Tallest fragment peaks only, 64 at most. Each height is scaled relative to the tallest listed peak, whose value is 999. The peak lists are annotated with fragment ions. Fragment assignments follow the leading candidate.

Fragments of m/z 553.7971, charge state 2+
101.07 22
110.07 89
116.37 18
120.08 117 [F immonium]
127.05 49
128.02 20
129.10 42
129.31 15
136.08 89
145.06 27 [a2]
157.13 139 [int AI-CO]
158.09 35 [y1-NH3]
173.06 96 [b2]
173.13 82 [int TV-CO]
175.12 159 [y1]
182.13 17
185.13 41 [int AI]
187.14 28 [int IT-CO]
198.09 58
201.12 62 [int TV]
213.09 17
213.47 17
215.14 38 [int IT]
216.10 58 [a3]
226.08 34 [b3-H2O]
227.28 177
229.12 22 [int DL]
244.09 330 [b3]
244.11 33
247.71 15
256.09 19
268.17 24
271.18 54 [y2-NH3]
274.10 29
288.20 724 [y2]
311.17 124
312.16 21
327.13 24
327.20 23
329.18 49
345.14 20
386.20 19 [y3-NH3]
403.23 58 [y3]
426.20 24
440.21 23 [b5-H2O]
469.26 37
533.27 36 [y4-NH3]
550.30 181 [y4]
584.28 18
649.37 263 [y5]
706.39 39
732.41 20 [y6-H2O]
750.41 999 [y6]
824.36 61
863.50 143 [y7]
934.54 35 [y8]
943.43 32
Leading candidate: GDAITVFDLR [99%]
PTMs: none
Calculated monoisotopic mass: 1105.5768 Da
Precursor error: +2.6 ppm
Intensity explained: 76%
Neutral mass: 1105.580 Da
Termini: one end was not made by the enzyme
Stretches of unproven order: G1-D2

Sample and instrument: Cleaved with trypsin. Fragmentation method: HCD.